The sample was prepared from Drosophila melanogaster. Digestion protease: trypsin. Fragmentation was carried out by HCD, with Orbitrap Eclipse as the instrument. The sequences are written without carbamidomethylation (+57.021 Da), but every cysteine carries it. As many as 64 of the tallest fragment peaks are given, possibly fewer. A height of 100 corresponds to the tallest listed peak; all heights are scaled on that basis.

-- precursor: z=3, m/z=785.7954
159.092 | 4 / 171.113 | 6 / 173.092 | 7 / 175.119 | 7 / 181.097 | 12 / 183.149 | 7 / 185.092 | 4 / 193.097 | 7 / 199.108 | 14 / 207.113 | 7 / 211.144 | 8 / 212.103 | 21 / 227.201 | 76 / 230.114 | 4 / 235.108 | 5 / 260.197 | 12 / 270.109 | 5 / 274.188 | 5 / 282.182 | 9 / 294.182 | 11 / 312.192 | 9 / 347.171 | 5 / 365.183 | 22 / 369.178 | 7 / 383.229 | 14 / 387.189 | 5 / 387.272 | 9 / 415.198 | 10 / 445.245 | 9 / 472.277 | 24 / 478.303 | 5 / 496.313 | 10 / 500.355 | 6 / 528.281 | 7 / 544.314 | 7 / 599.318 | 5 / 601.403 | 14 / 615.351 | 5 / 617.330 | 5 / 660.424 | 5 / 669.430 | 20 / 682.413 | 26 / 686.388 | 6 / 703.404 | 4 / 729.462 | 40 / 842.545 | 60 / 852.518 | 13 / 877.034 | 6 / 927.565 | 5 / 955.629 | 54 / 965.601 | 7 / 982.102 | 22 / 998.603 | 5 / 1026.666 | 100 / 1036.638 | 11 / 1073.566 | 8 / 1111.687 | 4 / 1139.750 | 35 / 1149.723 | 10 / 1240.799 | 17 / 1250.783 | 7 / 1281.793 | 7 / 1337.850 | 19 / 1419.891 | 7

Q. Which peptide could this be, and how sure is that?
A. ATGYPLAYVAAKLALGLPLPDIK [very strong]

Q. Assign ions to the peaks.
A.
y2: 260.197
y4: 472.277
y6: 682.413
y8: 852.518
y9: 965.601
y10: 1036.638
y11: 1149.723
y14: 1419.891
y17^2: 877.034
y19^2: 982.102
b2: 173.092
b3: 230.114
b3-18: 212.103
Further peaks fit a co-eluting peptide: FSPTIALLQTLLVR (2+), giving y1 175.119, b2 235.108, y2 274.188, y3 387.272, y4 500.355, y5 601.403, b6 617.330, y6 729.462, y7 842.545, y8 955.629, y9 1026.666, y10 1139.750, y11 1240.799, y12 1337.850